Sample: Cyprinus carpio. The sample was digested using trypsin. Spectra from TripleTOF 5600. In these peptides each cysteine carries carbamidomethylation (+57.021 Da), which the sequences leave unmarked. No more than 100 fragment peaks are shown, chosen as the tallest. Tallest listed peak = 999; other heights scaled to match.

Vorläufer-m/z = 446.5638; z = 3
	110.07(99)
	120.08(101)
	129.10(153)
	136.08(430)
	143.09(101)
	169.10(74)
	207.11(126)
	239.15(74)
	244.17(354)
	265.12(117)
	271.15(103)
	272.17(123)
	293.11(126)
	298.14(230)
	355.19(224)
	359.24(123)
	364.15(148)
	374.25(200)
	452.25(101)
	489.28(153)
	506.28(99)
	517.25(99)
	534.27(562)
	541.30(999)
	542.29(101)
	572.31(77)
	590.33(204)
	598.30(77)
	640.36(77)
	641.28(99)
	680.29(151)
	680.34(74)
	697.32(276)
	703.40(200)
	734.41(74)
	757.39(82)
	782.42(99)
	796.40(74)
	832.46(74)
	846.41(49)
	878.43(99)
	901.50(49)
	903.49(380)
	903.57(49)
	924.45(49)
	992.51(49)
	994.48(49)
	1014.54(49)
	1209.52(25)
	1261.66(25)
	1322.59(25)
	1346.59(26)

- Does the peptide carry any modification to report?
  None to report.

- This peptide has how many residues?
  It has 12 residues.

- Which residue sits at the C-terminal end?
  Lysine (K).

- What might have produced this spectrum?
  AAYEAELTDARK, very strong

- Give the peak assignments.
  y1-H2O 129.10; immonium Y 136.08; int(AYE) 364.15; y3 374.25; y8 2+ 452.25; y4 489.28; y5-H2O 572.31; y5 590.33; y10 2+ 598.30; y6 703.40; y7 832.46; y8 903.49; y9-H2O 1014.54

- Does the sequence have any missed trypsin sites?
  Yes: after R11 (1 in all).

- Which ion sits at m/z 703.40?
  The signal at m/z 703.40 corresponds to y6, namely the last 6 residues (LTDARK), charge 1+.